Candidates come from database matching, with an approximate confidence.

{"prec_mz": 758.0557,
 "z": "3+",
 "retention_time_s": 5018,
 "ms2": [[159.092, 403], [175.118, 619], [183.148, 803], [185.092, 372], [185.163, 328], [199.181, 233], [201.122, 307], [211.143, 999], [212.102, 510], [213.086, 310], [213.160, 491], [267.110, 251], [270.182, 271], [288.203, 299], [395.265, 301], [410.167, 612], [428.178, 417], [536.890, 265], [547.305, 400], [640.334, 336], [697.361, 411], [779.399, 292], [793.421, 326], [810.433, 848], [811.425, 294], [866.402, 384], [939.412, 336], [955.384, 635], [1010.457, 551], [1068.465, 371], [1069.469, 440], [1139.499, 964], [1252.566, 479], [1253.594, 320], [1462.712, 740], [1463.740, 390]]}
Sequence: DPNTLVGLPLIALC[Glutathione]QMLR
Confidence: 90%
Modifications: glutathionylation on C14; Error: +1.2 ppm; Share of listed intensity explained: 75%; Source protein: 7-methyl-GTP pyrophosphatase (yceF, P58626); Position in protein: 168-185; Residues the ladder does not order: D1-P2, N3-T4, L5-V6, P9-L10, Q15-M16
Annotated peaks: y1 (175.118), y2 (288.203), y4 (547.305), y5 (955.384), y6 (1068.465), y7 (1139.499), y8 (1252.566), y10 (1462.712), b2 (213.086), b4 (428.178), b6 (640.334), b7 (697.361), b8 (810.433), b4-H2O (410.167), b8-NH3 (793.421), a2 (185.092), LP-CO internal (183.148), LV-CO internal (185.163), LP internal (211.143), PN internal (212.102), LV internal (213.160), LVG internal (270.182), PLIA internal (395.265), y6 M+1 (1069.469)

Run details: Sample species: Escherichia coli. Digestion was done with trypsin. Measured on Q Exactive (HCD).